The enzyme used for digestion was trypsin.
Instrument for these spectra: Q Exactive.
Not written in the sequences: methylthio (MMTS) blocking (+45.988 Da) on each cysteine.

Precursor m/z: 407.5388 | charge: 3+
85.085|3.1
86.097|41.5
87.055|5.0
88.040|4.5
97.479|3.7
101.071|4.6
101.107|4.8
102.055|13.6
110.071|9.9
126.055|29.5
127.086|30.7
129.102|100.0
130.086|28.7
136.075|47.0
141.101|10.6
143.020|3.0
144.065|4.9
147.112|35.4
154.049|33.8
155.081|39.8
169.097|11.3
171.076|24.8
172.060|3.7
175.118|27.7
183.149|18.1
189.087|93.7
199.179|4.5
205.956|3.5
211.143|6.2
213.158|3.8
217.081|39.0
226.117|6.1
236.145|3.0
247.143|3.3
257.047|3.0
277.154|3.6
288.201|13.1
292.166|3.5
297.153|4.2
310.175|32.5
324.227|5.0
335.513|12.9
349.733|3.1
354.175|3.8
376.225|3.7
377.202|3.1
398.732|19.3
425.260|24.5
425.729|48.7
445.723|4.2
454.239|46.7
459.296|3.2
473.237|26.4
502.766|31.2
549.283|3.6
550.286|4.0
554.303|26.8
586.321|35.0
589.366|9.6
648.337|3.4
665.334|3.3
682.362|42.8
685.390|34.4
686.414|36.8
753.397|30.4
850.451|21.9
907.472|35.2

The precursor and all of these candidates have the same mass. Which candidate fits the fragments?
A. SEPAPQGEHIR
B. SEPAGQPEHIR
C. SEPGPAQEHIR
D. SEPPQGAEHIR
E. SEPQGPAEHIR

C fits best.

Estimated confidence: 99%
Assigned peaks: 189.087 -> a2; 425.729 -> y7²⁺; 454.239 -> y8²⁺; 682.362 -> y5; 86.097 -> imm. L/I; 155.081 -> int PG; 217.081 -> b2; 907.472 -> y8; 502.766 -> y9²⁺; 127.086 -> int PG-CO; 753.397 -> y6; 175.118 -> y1; 554.303 -> y4; 425.260 -> y3; 850.451 -> y7; 102.055 -> imm. E; 288.201 -> y2; 335.513 -> y9³⁺; 169.097 -> int PA; 141.101 -> int PA-CO; 110.071 -> imm. H; 226.117 -> int GPA; 101.071 -> imm. Q; 297.153 -> int PAQ; 445.723 -> y8-NH3²⁺; 354.175 -> int GPAQ; 665.334 -> y5-NH3; 377.202 -> y6²⁺